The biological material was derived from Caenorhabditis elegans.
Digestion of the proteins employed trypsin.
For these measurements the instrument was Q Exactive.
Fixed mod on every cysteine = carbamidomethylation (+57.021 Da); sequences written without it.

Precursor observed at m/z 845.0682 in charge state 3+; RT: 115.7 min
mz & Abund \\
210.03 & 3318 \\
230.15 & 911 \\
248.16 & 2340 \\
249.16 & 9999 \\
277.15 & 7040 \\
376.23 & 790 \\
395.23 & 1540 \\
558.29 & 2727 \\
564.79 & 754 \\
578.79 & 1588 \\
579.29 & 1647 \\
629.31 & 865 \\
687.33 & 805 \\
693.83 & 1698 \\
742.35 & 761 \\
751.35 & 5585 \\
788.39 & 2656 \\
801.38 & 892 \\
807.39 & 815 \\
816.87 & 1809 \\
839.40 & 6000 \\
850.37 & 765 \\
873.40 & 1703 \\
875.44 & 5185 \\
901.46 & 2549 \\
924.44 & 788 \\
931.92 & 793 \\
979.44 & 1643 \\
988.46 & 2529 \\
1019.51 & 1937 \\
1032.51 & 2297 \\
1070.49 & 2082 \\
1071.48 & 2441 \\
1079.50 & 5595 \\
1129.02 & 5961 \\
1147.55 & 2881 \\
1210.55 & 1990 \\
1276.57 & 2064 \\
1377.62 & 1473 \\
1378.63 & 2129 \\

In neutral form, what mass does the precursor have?
(m/z − 1.00728) × 3 = 2532.183 Da.

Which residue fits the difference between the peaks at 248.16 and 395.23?
The observed gap, 147.07, agrees with the residue mass of phenylalanine (F), 147.07.

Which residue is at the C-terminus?
Residue: lysine (K).

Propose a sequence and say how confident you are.
LYVSGVREDHTEDMLTEYFTK
Probability correct: 99%

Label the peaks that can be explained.
249.16 a2; 277.15 b2; 839.40 parent-NH3 3+; 1129.02 y19 2+; 1079.50 y18 2+; 751.35 b13 2+; 1147.55 y9; 558.29 y4; 788.39 y6; 901.46 y7; 988.46 b17 2+; 248.16 y2; 1032.51 y8; 1378.63 y11 13C; 1070.49 y18-H2O 2+; 1276.57 y10; 1210.55 y20 2+; 1019.51 b9; 816.87 b14 2+; 873.40 b15 2+; 693.83 b12 2+; 579.29 b10 2+ 13C; 979.44 b17-H2O 2+; 578.79 b10 2+; 395.23 y3; 1377.62 y11; 230.15 y2-H2O; 629.31 b11 2+; 687.33 y5; 376.23 b3; 742.35 b13-H2O 2+

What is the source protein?
Heterogeneous nuclear ribonucleoprotein A1 (hrpa-1, Q22037), residues 116 to 136.